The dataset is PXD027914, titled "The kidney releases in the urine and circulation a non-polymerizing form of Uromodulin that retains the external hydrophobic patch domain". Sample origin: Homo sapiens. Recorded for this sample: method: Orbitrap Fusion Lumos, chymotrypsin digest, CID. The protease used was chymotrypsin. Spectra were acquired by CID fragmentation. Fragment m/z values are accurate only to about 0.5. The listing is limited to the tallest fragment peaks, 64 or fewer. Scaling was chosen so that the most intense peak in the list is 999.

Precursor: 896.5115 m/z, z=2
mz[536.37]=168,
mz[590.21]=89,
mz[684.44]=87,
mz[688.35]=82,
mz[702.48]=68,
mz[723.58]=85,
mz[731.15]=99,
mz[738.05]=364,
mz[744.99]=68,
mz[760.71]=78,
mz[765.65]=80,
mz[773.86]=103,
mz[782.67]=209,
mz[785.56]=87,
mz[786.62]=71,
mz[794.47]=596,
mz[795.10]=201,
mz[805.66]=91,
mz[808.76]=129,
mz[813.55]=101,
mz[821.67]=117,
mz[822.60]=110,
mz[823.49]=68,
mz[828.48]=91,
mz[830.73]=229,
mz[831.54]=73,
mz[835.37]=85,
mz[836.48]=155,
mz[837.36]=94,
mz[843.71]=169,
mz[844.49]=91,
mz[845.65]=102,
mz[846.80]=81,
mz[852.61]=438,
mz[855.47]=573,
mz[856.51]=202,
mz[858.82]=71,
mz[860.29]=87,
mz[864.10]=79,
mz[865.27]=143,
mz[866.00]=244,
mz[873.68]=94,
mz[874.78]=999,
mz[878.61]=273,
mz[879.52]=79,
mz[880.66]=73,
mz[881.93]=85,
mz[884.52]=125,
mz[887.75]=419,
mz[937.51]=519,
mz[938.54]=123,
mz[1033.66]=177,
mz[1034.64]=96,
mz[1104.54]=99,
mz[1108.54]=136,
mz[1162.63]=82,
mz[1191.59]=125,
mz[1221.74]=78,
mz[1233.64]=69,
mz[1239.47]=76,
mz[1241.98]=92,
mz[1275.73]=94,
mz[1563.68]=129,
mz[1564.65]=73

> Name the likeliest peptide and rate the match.
1) VDIRVTGPVPGALGAALW (confident, 99%)

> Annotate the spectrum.
b17 2+ = 794.47 | y9 = 855.47 | b9 = 937.51 | precursor-H2O 2+ = 887.75 | b16 2+ = 738.05 | y9 13C = 856.51 | y12 = 1108.54 | y13-H2O = 1191.59 | b9 13C = 938.54 | b13 = 1275.73 | b6 = 684.44 | b12 = 1162.63 | b15 2+ = 702.48

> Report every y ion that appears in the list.
y9 and y12.

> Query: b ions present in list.
b6, b9, b12, b13, b15, b16 and b17.

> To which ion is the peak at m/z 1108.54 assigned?
The ion observed at m/z 1108.54 is y12. It represents the last 12 residues (GPVPGALGAALW), charge 1+.

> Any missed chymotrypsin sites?
2 altogether: after L13 and L17.